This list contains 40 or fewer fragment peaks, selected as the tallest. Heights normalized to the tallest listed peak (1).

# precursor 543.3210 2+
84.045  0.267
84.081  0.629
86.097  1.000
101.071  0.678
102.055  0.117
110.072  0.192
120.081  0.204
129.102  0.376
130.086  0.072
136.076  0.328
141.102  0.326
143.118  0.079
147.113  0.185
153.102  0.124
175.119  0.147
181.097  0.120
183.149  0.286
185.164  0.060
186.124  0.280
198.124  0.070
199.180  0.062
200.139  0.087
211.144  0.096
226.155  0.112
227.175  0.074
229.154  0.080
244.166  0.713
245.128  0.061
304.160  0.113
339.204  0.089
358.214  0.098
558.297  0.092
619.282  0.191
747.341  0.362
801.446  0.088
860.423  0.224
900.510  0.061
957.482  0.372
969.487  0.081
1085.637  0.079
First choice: KRISEVEPK
Reliability: unlikely
Other candidates: (+57.02)-KVEAPFIPK - unlikely
Different peptides fit this precursor.
Neutral mass: 1084.627 Da
Assignments for the first candidate:
84.045  0.267 (Imm-E-H2O)
84.081  0.629 (Imm-K-NH3)
86.097  1.000 (Imm-L/I)
101.071  0.678 (?)
102.055  0.117 (Imm-E)
110.072  0.192 (?)
120.081  0.204 (?)
129.102  0.376 (y(1)-H2O)
130.086  0.072 (y(1)-NH3)
136.076  0.328 (?)
141.102  0.326 (?)
143.118  0.079 (?)
147.113  0.185 (y(1))
153.102  0.124 (?)
175.119  0.147 (?)
181.097  0.120 (?)
183.149  0.286 (?)
185.164  0.060 (?)
186.124  0.280 (?)
198.124  0.070 (?)
199.180  0.062 (?)
200.139  0.087 (?)
211.144  0.096 (?)
226.155  0.112 (y(2)-H2O)
227.175  0.074 (?)
229.154  0.080 (?)
244.166  0.713 (y(2))
245.128  0.061 (?)
304.160  0.113 (?)
339.204  0.089 (?)
358.214  0.098 (?)
558.297  0.092 (?)
619.282  0.191 (?)
747.341  0.362 (?)
801.446  0.088 (y(7))
860.423  0.224 (?)
900.510  0.061 (?)
957.482  0.372 (?)
969.487  0.081 (?)
1085.637  0.079 (precursor)

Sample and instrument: This sample is of Mus musculus origin. Recorded for this sample: strain: NOD; material: pancreatic islets. Digestion was done with trypsin. The experiment used timsTOF as its mass spectrometer. Processing: isotope clusters collapsed and converted to charge 1; other peaks left as measured.